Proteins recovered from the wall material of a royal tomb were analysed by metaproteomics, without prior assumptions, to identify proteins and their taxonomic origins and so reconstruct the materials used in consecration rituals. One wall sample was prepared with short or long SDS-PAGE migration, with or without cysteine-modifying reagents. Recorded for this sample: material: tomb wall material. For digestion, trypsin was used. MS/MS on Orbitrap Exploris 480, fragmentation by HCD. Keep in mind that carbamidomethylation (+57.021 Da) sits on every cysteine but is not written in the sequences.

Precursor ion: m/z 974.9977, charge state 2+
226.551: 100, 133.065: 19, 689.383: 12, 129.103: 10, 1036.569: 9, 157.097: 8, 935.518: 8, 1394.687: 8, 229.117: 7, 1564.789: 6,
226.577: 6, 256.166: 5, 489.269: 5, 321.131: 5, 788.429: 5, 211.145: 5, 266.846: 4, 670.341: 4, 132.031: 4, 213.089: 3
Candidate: GVVEGLDNETFVSLAEAAK (confidence 99%)
Modifications: none
Theoretical neutral mass: 1947.9789 Da
Precursor mass error: +1.0 ppm
Bond coverage: 9 of 18
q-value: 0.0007
Precursor neutral mass: 1947.981 Da
Labelled peaks:
226.551: 100 <none>, 133.065: 19 <none>, 689.383: 12 <y7>, 129.103: 10 <a2>, 1036.569: 9 <y10>, 157.097: 8 <b2>, 935.518: 8 <y9>, 1394.687: 8 <y13>, 229.117: 7 <none>, 1564.789: 6 <y15>,
226.577: 6 <none>, 256.166: 5 <b3>, 489.269: 5 <y5>, 321.131: 5 <none>, 788.429: 5 <none>, 211.145: 5 <none>, 266.846: 4 <none>, 670.341: 4 <b7>, 132.031: 4 <none>, 213.089: 3 <none>